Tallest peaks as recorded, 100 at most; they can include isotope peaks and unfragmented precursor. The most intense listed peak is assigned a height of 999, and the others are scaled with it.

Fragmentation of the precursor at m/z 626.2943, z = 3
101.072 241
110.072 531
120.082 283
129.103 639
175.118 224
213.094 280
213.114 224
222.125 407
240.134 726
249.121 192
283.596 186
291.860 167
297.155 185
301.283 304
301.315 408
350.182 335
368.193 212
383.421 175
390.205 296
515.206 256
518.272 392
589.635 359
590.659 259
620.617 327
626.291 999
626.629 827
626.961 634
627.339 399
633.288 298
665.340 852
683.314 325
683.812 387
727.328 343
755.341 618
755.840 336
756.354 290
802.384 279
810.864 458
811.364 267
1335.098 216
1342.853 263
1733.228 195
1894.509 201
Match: [Gln->pyro-Glu]-QKQGSTGEEFHFQTGGR - confident
Modified residues: cyclisation to pyroglutamate on the N-terminus | Protein: Fibroblast growth factor-binding protein 2 (FGFBP2, Q9BYJ0) | Location: 24-40 | Protein's organism: Homo sapiens | Order taken from the database: Q1-K2, T6-F10, T14-G16
What each peak is:
  101.07 Q immonium
  110.07 H immonium
  120.08 F immonium
  175.12 y1
  213.11 b4++
  222.13 b2-H2O
  240.13 b2
  350.18 b3-H2O
  368.19 b3
  390.21 y4
  518.27 y5
  620.62 precursor-NH3+++
  626.29 precursor+++
  626.63 precursor+++ isotope
  626.96 precursor+++ 2nd isotope
  665.34 y6
  683.31 y12++
  683.81 y12++ isotope
  755.34 y14++
  755.84 y14++ isotope
  802.38 y7
  810.86 y15-NH3++
  811.36 y15-NH3++ isotope

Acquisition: The origin of the sample is Homo sapiens. Sample conditions: material: articular cartilage; clinical group: normal (Collins grade 0-1); treatment: no treatment; time: 21 days culture; medium: low-glucose phenol red-free DMEM. Digest: trypsin. Which instrument and fragmentation? Q Exactive HF-X and HCD.